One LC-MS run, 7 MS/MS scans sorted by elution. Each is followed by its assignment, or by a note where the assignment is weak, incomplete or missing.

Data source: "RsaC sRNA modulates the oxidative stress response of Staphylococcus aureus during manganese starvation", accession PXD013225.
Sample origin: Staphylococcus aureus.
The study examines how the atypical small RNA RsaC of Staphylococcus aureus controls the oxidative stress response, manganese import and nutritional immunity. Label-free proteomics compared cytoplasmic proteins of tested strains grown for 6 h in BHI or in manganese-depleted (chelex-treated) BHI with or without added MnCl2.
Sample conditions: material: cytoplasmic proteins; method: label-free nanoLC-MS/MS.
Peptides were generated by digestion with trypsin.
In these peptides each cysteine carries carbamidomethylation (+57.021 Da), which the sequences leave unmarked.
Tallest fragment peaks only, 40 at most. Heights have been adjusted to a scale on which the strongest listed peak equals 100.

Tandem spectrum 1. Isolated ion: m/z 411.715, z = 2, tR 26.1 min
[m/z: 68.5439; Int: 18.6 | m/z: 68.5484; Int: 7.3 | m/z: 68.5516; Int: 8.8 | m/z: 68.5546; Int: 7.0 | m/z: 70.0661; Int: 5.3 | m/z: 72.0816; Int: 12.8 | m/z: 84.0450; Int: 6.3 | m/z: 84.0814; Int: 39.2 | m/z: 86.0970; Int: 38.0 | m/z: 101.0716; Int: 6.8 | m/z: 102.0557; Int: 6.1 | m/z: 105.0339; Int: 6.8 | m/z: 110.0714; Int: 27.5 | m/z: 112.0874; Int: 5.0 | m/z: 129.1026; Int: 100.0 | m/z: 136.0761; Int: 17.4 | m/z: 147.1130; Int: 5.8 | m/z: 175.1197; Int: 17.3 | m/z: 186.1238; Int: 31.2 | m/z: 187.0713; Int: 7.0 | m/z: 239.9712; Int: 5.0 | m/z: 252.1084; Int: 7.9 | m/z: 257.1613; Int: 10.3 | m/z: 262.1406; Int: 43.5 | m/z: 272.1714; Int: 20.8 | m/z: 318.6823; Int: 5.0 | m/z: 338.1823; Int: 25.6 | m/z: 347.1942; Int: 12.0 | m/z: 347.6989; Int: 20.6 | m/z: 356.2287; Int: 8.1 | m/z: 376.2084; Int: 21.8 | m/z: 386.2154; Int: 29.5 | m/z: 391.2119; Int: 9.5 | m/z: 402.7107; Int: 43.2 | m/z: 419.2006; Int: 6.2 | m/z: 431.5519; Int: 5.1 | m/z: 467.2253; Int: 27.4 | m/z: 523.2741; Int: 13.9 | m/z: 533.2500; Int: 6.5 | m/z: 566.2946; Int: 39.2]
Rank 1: EGIHNPR (confident, 99%)
Modified residues: none
Calculated mass: 821.4144 Da
Explained intensity: 40%
Precursor neutral mass: 821.415 Da
Fragment matches: imm(P) at 70.0661, imm(E-H2O) at 84.0450, imm(L/I) at 86.0970, a1 at 102.0557, imm(H) at 110.0714, imm(R-NH3) at 112.0874, y1 at 175.1197, b2 at 187.0713, y4++ at 262.1406, y2 at 272.1714, y5++ at 318.6823, y6++ at 347.1942, y3 at 386.2154, precursor-H2O++ at 402.7107, b4-H2O at 419.2006, y4 at 523.2741, b5-H2O at 533.2500
Looks chimeric with: AGKVEYR (2+, m/z 411.73): b3 at 257.1613, y2 at 338.1823, b4 at 356.2287, y3 at 467.2253, y4 at 566.2946

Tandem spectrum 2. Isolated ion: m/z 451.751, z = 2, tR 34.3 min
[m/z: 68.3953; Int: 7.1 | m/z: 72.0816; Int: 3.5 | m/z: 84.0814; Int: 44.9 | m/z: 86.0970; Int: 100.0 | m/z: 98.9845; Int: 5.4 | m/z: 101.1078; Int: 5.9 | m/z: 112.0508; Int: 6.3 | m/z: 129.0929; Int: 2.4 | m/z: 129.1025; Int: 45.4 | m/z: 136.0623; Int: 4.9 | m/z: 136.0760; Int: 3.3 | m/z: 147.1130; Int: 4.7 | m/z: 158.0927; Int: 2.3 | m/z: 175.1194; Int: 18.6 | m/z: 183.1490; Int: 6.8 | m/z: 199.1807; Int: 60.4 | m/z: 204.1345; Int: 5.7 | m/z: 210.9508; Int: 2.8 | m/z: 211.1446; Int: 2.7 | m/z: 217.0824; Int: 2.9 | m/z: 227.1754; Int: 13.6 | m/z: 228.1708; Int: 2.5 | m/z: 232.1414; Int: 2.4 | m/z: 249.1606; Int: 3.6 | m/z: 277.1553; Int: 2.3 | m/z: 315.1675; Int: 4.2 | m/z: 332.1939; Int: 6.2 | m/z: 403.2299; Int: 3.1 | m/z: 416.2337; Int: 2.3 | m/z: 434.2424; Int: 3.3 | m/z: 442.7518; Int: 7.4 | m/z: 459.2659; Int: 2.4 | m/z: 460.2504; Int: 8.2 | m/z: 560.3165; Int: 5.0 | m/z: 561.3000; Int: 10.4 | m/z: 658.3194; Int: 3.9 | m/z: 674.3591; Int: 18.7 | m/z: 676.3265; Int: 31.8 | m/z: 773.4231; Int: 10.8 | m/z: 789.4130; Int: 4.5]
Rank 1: LLDTGAQGK (confident, 99%)
Modified residues: none
Calculated mass: 901.4869 Da
Explained intensity: 74%
Precursor neutral mass: 901.487 Da
Fragment matches: imm(K-NH3) at 84.0814, imm(L/I) at 86.0970, imm(K) at 101.1078, y1-H2O at 129.1025, y1 at 147.1130, a2 at 199.1807, y2 at 204.1345, internal DT at 217.0824, b2 at 227.1754, y3-NH3 at 315.1675, y3 at 332.1939, y4 at 403.2299, y5 at 460.2504, y6 at 561.3000, y7-H2O at 658.3194, y7 at 676.3265, y8 at 789.4130
Looks chimeric with: KVNTNLGR (2+, m/z 451.26): y1 at 175.1194, b2 at 228.1708, y2 at 232.1414, y4 at 459.2659, y5 at 560.3165, y6 at 674.3591, y7 at 773.4231

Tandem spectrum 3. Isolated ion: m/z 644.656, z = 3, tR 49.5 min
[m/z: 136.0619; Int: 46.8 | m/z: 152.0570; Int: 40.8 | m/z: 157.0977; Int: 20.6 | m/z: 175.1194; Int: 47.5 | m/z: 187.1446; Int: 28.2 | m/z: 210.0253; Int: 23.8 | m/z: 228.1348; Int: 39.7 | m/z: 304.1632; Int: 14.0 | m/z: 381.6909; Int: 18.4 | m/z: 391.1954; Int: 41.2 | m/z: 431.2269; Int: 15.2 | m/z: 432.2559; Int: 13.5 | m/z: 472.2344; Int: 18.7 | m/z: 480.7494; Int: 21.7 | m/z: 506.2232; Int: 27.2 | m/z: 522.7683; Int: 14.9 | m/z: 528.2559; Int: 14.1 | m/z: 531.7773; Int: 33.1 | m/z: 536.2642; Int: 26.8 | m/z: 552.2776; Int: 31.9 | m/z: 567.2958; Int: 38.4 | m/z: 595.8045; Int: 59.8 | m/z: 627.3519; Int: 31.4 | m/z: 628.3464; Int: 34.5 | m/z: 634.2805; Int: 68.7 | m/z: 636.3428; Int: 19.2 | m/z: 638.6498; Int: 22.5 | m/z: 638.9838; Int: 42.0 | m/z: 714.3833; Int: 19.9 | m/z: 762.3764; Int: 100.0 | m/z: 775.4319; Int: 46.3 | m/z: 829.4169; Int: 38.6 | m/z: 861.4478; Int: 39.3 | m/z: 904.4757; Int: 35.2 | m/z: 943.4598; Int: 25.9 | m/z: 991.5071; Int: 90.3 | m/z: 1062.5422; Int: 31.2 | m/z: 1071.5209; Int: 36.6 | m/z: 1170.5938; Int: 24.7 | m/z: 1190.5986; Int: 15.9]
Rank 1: TIRTQNDNQVKQDSER (confident, 99%)
Modified residues: none
Calculated mass: 1930.9457 Da
Explained intensity: 54%
Precursor neutral mass: 1930.946 Da
Fragment matches: y1 at 175.1194, a2 at 187.1446, b4-NH3++ at 228.1348, y2 at 304.1632, y6++ at 381.6909, y3 at 391.1954, y7++ at 431.2269, b8++ at 472.2344, y4 at 506.2232, b9++ at 536.2642, y9++ at 552.2776, y5 at 634.2805, precursor-H2O+++ at 638.6498, precursor-NH3+++ at 638.9838, b6 at 714.3833, y6 at 762.3764, b7 at 829.4169, y7 at 861.4478, b8 at 943.4598, b9 at 1071.5209, b10 at 1170.5938
Looks chimeric with: VGAASETELKER (2+, m/z 645.34): b2 at 157.0977, y3 at 432.2559, y6 at 775.4319, y7 at 904.4757, y8 at 991.5071, y9 at 1062.5422, y11 at 1190.5986

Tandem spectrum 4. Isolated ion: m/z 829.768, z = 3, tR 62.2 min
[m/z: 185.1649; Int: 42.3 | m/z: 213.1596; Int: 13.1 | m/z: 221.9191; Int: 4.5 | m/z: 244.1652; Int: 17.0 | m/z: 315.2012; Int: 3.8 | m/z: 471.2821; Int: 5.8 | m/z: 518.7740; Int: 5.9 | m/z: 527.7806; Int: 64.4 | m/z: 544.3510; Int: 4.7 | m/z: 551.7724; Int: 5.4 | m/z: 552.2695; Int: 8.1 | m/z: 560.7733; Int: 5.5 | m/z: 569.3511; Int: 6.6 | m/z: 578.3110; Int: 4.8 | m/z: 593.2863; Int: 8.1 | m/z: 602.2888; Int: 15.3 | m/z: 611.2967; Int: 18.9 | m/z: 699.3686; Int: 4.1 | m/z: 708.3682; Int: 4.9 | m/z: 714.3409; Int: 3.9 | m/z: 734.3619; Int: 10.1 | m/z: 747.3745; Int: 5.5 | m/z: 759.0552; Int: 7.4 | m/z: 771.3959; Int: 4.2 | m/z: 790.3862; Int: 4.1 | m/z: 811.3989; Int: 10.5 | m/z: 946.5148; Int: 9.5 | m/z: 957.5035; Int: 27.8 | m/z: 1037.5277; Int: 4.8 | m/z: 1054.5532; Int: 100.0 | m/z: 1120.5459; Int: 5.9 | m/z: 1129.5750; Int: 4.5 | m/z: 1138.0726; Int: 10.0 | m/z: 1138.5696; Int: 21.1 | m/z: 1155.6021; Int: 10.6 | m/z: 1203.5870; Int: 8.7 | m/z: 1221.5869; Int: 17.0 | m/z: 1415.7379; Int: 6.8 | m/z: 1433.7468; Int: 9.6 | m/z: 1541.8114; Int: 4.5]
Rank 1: VIPNHDKAAPTSTTPPSNDKTAPK (possible, 45%); alternatively VLPNHDKAAPTSTTPPSNDKTAPK (possible, 45%)
Precursor neutral mass: 2486.282 Da
Fragment matches (top candidate): a2 at 185.1649, b2 at 213.1596, y2 at 244.1652, y3 at 315.2012, y10-H2O++ at 518.7740, y10++ at 527.7806, y5 at 544.3510, y11++ at 578.3110, b14-H2O++ at 708.3682, y22+++ at 759.0552, y15++ at 771.3959, b9 at 946.5148, y9 at 957.5035, y10-NH3 at 1037.5277, y10 at 1054.5532, y22-NH3++ at 1129.5750, y22++ at 1138.0726, y11-NH3 at 1138.5696, y11 at 1155.6021, b14-H2O at 1415.7379, b14 at 1433.7468, y15 at 1541.8114

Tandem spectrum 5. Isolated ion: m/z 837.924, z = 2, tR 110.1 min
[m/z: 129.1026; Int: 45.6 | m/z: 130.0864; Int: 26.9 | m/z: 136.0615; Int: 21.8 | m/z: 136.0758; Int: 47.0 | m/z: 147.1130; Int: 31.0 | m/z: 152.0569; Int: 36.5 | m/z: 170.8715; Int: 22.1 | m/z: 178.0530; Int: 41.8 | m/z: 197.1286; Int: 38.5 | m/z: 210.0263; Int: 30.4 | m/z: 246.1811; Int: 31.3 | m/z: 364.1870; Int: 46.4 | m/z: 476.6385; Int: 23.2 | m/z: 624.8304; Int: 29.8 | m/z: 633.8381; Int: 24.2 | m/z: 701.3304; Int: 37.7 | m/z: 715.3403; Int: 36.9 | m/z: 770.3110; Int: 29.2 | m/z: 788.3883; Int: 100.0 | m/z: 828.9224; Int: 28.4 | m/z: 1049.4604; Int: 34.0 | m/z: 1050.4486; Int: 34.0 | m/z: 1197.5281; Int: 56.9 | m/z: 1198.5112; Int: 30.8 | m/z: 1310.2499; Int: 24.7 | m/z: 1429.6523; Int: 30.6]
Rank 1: VPDDLDDFNREIVK (probable, 90%)
Modified residues: none
Calculated mass: 1673.8261 Da
Explained intensity: 46%
Precursor neutral mass: 1673.833 Da
Fragment matches: y1-H2O at 129.1026, y1-NH3 at 130.0864, y1 at 147.1130, b2 at 197.1286, y2 at 246.1811, y10++ at 624.8304, b12++ at 715.3403, b7 at 770.3110, y13++ at 788.3883, precursor-H2O++ at 828.9224, b12 at 1429.6523

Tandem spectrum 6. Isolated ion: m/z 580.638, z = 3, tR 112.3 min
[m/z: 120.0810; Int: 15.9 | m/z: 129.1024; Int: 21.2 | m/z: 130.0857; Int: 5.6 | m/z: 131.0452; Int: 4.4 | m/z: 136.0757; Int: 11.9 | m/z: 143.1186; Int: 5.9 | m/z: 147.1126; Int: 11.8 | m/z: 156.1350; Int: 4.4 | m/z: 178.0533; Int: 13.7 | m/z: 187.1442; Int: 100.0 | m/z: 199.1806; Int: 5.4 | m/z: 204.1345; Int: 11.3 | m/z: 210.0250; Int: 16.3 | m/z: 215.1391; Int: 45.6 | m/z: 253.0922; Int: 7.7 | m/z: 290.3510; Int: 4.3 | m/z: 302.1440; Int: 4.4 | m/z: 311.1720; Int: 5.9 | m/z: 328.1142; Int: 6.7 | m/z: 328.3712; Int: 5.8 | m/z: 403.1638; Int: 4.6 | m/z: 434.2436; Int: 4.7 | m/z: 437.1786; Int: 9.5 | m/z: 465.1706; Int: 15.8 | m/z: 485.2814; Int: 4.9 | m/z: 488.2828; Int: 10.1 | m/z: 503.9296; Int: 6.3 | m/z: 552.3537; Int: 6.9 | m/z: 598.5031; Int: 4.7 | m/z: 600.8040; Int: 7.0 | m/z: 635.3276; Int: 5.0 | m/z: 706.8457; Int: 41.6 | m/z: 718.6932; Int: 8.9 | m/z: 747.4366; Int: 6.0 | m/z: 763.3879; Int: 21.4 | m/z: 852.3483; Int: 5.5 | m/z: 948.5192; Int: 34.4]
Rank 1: TILPDDHPYSIGNLGK (probable, 90%)
Modified residues: none
Calculated mass: 1738.8890 Da
Explained intensity: 70%
Precursor neutral mass: 1738.892 Da
Fragment matches: y1-H2O at 129.1024, y1-NH3 at 130.0857, imm(Y) at 136.0757, y1 at 147.1126, a2 at 187.1442, y2 at 204.1345, b2 at 215.1391, internal DH at 253.0922, internal PDD at 328.1142, internal PDDH at 465.1706, y5 at 488.2828, y11++ at 600.8040, y13++ at 706.8457, y14++ at 763.3879, y9 at 948.5192

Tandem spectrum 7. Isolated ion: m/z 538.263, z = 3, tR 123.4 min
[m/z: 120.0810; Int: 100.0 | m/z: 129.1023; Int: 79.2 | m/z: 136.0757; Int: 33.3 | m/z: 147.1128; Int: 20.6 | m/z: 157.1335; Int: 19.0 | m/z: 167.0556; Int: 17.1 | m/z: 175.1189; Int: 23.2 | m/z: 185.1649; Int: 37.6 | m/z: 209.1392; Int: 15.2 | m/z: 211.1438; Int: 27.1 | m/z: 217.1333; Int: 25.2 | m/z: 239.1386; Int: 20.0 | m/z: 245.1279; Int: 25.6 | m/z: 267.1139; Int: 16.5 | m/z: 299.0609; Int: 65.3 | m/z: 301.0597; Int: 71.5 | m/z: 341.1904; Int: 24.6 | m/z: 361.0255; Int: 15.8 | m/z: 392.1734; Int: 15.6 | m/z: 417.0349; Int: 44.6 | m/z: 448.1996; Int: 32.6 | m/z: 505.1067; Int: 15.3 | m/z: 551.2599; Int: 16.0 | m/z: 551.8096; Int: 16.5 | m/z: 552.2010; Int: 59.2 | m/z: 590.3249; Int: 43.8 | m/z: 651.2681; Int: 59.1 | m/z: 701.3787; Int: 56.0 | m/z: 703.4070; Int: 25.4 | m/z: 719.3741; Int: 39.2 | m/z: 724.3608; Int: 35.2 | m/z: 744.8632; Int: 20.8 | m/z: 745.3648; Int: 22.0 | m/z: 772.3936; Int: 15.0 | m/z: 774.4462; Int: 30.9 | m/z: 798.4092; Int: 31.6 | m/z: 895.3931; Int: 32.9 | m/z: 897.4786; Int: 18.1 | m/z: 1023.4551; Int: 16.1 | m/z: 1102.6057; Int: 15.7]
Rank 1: KNQFTVPFVCGCR (probable, 90%)
Modified residues: only the fixed ones
Calculated mass: 1611.7650 Da
Explained intensity: 27%
Precursor neutral mass: 1611.767 Da
Fragment matches: imm(F) at 120.0810, y1 at 175.1189, y3 at 392.1734, y7++ at 448.1996, y4 at 552.2010, y5 at 651.2681, b7-NH3 at 798.4092, y7 at 895.3931